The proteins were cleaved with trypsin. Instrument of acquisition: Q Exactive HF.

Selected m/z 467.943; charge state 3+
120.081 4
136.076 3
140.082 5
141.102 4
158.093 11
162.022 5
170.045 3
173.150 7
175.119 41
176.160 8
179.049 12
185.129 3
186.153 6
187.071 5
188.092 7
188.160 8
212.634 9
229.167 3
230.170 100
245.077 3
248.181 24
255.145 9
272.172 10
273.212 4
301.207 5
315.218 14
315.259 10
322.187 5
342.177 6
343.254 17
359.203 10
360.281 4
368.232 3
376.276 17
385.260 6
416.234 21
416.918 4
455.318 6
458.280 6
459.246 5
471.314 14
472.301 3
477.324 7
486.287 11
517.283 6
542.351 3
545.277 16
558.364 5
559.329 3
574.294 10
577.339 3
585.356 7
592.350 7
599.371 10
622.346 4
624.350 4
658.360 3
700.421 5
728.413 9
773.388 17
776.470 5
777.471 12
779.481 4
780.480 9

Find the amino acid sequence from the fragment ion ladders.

Taking the precursor at m/z 467.943 with its charge of 3+, we get a neutral mass of 1400.807 Da.

Reading from the N-terminal end, the b series starts at a proton (1.007):
b1 301.207: +300.200 = A with the terminal +229.16
b2 416.234: +115.027 = D
b3 545.277: +129.043 = E
b4 658.360: +113.083 = L/I
b5 773.388: +115.028 = D
Step from the final b ion to the whole peptide (MH+ - H2O): 610.42 = an unresolved gap

These steps get as far as (+229.16)-ADELD[610.42 Da], leaving the gaps open. L stands for leucine or isoleucine, which have the same mass.

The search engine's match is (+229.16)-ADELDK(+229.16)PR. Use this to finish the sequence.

K(+229.16)PR accounts for the 610.42 gap (calc. 610.412).
The peptide's calculated mass is 1400.803 Da.

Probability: 99%
Labelled peaks: 175.119 -> y1, 272.172 -> y2, 315.218 -> y3²⁺, 301.207 -> b1, 416.234 -> b2, 545.277 -> b3, 658.360 -> b4, 773.388 -> b5, 158.093 -> y1-NH3, 255.145 -> y2-NH3, 273.212 -> a1, 517.283 -> a3, 230.170 -> tag ion